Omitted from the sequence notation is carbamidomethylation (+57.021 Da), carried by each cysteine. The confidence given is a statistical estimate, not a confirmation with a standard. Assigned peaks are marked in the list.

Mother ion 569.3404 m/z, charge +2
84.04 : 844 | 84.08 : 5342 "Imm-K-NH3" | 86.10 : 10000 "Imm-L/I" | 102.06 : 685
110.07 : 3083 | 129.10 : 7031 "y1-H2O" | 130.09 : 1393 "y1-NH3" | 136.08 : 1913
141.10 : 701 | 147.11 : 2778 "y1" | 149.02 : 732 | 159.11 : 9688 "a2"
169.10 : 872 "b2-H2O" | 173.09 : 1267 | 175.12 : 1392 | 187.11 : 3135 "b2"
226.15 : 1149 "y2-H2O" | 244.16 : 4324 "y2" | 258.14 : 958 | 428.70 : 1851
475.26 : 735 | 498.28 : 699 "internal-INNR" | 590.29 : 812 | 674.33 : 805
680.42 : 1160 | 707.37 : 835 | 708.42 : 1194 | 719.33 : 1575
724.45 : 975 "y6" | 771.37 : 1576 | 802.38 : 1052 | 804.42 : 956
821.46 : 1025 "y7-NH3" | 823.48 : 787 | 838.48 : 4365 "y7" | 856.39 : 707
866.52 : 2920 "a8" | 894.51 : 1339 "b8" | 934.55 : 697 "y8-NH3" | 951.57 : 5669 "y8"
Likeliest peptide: SVINNRPLPK (confidence 99%)
Mods: none; Calculated monoisotopic mass: 1136.6666 Da; Error: -0.3 ppm; Bond coverage: 5 of 9; Order taken from the database: S1-V2, N5-L8
Further peaks fit a co-eluting peptide: LGIHEDSVNR [z=2] - y1 175.12, y4 475.26, y5 590.29, y6 719.33, y7 856.39

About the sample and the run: Derived from Schistosoma mansoni. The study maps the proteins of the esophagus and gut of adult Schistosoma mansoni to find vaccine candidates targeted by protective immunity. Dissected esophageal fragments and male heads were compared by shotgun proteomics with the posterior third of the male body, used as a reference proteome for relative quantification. Conditions of this sample: material: male posterior third (back end); time: adult, 45 days after mouse infection; sex: male. Protein digestion was performed with trypsin.